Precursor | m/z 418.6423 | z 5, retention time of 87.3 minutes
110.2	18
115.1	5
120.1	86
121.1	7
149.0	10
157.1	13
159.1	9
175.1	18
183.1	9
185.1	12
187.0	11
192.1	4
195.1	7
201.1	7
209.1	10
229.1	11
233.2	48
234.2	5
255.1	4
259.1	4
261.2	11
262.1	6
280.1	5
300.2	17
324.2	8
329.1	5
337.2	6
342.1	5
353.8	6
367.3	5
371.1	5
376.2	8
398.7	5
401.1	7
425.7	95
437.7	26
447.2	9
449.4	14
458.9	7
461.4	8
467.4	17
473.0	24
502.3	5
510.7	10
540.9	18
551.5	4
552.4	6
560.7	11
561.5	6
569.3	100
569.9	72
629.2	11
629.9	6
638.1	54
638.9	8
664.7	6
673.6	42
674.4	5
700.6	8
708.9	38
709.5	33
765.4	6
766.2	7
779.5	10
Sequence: LFLDALAAHGFHARPLLAR
Estimated probability: 99%
Mods: none | Elemental formula: C98H153N29O22 | Explained intensity: 56% | Bonds covered: 7 of 18
Matched peaks: H immonium (110.2); F immonium (120.1); y1-H2O (157.1); y1 (175.1); y2-NH3 (229.1); a2 (233.2); b2 (261.2); y11³⁺ (425.7); y12³⁺ (449.4); y9²⁺ (540.9); y5-H2O (551.5); y5-NH3 (552.4); y5 or y10²⁺ (569.3); y11²⁺ (638.1); y12²⁺ (673.6); y13²⁺ (708.9); y14²⁺ (765.4); y7-NH3 (779.5)

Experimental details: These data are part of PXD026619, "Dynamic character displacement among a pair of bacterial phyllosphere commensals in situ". Species listed for the study: Rhizobium sp. Leaf68 and Sphingomonas sp. Leaf257. Digest: trypsin. MS2 spectra: HCD, acquired on Orbitrap Fusion. Fragment tolerance: 0.5 m/z.